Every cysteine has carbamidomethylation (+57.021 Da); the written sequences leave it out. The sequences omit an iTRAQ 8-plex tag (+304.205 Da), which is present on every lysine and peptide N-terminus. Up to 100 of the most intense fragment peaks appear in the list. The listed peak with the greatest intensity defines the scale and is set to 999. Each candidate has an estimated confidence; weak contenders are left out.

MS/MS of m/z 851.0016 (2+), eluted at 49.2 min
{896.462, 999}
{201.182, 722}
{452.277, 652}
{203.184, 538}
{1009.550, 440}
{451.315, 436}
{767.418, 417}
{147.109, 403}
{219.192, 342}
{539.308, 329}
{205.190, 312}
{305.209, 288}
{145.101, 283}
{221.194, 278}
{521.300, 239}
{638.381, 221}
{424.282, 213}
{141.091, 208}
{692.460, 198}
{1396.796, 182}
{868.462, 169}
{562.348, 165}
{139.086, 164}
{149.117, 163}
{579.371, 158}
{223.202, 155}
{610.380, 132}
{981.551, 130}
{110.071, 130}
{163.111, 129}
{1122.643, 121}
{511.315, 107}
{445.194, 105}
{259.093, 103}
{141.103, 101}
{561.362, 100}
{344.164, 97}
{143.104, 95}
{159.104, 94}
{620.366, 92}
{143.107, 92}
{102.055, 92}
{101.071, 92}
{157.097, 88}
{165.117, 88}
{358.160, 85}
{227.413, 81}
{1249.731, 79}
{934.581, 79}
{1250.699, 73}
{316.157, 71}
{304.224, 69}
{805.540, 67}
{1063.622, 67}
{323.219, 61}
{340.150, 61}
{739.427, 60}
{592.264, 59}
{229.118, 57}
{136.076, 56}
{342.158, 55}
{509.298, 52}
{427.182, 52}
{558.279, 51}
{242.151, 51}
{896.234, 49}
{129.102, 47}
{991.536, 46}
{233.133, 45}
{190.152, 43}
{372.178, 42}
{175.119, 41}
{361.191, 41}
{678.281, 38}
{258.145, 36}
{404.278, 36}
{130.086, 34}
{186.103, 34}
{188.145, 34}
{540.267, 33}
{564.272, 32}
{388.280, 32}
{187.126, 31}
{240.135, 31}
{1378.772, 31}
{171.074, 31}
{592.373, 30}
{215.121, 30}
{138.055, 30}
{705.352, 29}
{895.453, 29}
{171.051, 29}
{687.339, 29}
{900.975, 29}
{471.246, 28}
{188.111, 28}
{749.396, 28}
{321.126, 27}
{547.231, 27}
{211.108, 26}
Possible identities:
  FSVEEIIQK - 0.99
Mods: only the fixed ones
Formula: C64[13C]14H129N17[15N]2O22
Theoretical neutral mass: 1699.9970 Da
Bond coverage: 8 of 8
Protein match: Latexin (LXN, A0A452G710)
Species: Capra hircus
Precursor neutral mass: 1699.989 Da
Interpreted peaks: imm(Q) at 101.071; imm(E) at 102.055; VE-18 internal at 211.108; VE internal at 229.118; IQ internal at 242.151; EE internal at 259.093; tag ion at 305.209; VEE-18 internal at 340.150; VEE internal at 358.160; EEI internal at 372.178; a1 at 424.282; SVEE internal at 445.194; y1 at 451.315; b1 at 452.277; VEEI internal at 471.246; a2 at 511.315; b2-18 at 521.300; b2 at 539.308; y2-18 at 561.362; y2-17 at 562.348; y2 at 579.371; a3 at 610.380; b3-18 at 620.366; b3 at 638.381; y3 at 692.460; a4 at 739.427; b4-18 at 749.396; b4 at 767.418; y4 at 805.540; a5 at 868.462; b5 at 896.462; y5 at 934.581; a6 at 981.551; b6-18 at 991.536; b6 at 1009.550; y6 at 1063.622; b7 at 1122.643; y8 at 1249.731; b8 at 1250.699

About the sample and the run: The material is from Capra hircus. The protein sample was treated with trypsin for digestion. Acquisition was done on Q Exactive HF.